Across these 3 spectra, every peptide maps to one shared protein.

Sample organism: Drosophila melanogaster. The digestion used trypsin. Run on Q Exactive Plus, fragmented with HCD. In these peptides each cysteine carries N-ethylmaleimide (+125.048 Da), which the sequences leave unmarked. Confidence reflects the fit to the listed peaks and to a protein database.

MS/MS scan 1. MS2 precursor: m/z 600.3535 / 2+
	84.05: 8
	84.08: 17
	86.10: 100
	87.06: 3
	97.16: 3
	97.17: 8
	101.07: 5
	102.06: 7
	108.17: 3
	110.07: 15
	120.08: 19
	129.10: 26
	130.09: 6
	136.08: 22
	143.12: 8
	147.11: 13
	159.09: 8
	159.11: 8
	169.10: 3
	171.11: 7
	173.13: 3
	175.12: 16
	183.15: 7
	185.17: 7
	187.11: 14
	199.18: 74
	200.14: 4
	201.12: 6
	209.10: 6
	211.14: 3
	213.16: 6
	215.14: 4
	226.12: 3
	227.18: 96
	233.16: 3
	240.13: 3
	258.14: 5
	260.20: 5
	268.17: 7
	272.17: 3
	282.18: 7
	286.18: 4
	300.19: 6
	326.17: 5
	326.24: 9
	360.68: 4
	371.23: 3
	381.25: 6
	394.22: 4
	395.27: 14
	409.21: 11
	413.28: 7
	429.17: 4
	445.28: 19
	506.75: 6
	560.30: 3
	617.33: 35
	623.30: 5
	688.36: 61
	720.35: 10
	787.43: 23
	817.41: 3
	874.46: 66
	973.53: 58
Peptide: LLVSVAGDGQLK (confidence 99%)
Ions assigned:
immonium L/I	86.10
b2	227.18
a2	199.18
y9	874.46
y7	688.36
y10	973.53
y6	617.33
y1-H2O	129.10
y8	787.43
y4	445.28
immonium K-NH3	84.08
internal VS	187.11
b4-H2O	395.27
y1	147.11
b3	326.24
internal VS-CO	159.11
internal VA-CO	143.12
immonium Q-NH3	84.05
internal LV-CO	185.17
b4	413.28
internal VSV-H2O	268.17
internal LVS-H2O	282.18
internal VA	171.11
y1-NH3	130.09
internal LV	213.16
internal LVS	300.19
y2	260.20
immonium Q	101.07
internal SVA	258.14
y8++	394.22
internal VSV	286.18
y3-NH3	371.23
internal SVA-H2O	240.13
y5	560.30
internal VS-H2O	169.10

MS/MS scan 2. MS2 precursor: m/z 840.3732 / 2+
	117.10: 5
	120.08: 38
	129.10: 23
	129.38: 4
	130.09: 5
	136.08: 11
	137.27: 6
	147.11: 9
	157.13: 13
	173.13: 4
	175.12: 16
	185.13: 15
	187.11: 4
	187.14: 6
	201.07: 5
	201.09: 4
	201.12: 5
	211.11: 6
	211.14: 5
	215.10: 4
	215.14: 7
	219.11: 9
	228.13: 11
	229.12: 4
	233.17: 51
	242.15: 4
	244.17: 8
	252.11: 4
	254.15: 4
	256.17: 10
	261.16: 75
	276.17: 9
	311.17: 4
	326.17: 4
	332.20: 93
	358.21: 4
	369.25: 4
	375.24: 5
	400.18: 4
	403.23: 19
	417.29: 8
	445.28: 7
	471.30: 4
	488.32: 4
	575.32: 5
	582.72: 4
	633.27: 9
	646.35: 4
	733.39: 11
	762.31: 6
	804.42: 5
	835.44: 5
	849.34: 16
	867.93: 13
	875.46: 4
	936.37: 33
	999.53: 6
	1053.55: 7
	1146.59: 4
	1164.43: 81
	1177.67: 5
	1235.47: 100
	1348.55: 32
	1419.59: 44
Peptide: LFALACSSECETR (confidence 99%)
Ions assigned:
y9	1235.47
b3	332.20
y8	1164.43
b2	261.16
a2	233.17
y11	1419.59
immonium F	120.08
y7	936.37
y10	1348.55
internal FALA	403.23
y1	175.12
y6	849.34
internal AL	185.13
internal AL-CO	157.13
internal ALA	256.17
y2	276.17
y4	633.27
internal FA	219.11
a4	417.29
b4	445.28
y5	762.31
y8++	582.72

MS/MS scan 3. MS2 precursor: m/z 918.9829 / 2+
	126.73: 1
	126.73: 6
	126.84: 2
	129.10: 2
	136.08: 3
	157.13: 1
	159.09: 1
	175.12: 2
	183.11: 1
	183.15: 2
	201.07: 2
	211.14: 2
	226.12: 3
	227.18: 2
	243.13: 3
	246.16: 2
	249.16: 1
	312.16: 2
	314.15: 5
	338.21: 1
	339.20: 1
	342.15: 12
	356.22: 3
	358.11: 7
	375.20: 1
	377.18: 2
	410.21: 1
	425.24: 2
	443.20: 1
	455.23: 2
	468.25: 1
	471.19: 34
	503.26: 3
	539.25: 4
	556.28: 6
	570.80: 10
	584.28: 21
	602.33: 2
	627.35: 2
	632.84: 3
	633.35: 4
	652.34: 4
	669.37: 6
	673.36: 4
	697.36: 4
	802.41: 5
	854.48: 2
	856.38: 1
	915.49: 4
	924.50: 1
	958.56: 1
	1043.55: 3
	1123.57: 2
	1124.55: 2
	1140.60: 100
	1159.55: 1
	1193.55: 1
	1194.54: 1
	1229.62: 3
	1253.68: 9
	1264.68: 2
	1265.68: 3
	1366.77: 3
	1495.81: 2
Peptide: LCELLPQLEAVQEAR (confidence 99%)
Ions assigned:
y10	1140.60
b3	471.19
b4	584.28
b2	342.15
y10++	570.80
y11	1253.68
internal CE	358.11
a5	669.37
a4	556.28
y7	802.41
a2	314.15
y8	915.49
y6	673.36
b5	697.36
internal EL	243.13
y4	503.26
y12	1366.77
internal PQ	226.12
y9	1043.55
internal ELL	356.22
y13	1495.81
y2	246.16
internal LP-CO	183.15
y1	175.12
y5	602.33
internal LL	227.18
y11++	627.35
y10-NH3	1123.57
internal LP	211.14
y3	375.20
internal LPQ	339.20
internal PQLE	468.25
a3	443.20
internal ELL-H2O	338.21

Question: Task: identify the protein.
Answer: Chromosome transmission fidelity 4 (Ctf4, Q494K2).

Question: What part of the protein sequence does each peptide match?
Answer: LLVSVAGDGQLK (148-159), LFALACSSECETR (706-718), LCELLPQLEAVQEAR (751-765).

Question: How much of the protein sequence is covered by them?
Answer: 40 of 895 residues covered (4%).